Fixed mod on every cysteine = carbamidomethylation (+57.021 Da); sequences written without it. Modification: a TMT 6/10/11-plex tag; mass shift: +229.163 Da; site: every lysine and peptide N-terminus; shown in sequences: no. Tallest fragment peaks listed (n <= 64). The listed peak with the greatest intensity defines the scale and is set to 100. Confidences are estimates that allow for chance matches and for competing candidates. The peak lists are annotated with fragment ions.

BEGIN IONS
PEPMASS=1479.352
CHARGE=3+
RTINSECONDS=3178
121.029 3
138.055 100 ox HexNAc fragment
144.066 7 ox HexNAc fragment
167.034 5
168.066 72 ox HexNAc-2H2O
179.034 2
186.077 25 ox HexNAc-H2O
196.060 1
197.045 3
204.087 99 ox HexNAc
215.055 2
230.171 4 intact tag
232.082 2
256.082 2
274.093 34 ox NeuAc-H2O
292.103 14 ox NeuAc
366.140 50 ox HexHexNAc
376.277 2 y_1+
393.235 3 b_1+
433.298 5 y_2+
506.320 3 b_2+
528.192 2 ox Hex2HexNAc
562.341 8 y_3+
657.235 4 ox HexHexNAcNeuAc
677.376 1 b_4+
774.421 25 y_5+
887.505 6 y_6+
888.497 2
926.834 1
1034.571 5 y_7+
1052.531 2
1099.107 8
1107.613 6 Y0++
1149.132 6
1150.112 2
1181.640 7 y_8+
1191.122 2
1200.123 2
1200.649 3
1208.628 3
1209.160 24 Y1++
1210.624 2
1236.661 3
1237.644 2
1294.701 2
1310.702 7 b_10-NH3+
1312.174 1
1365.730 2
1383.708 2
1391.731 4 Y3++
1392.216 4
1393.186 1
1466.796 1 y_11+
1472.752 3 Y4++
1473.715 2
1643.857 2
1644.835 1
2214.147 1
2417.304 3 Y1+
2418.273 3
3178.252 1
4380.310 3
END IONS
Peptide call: YLGNATAIFFLPDEGK plus an N-glycan near 2222 Da; its composition is open [90%]
Precursor neutral mass: 4435.034 Da

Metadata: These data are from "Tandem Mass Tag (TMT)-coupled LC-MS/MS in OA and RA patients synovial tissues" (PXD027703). Sample species: Homo sapiens. Sample details: run type: fraction series; material: synovial tissue; mixed groups: rheumatoid arthritis pools and osteoarthritis pools; extract: high pH reversed-phase peptide fraction. The peptides come from proteins digested with trypsin. Instrument used: Q Exactive. Fragmentation used: HCD.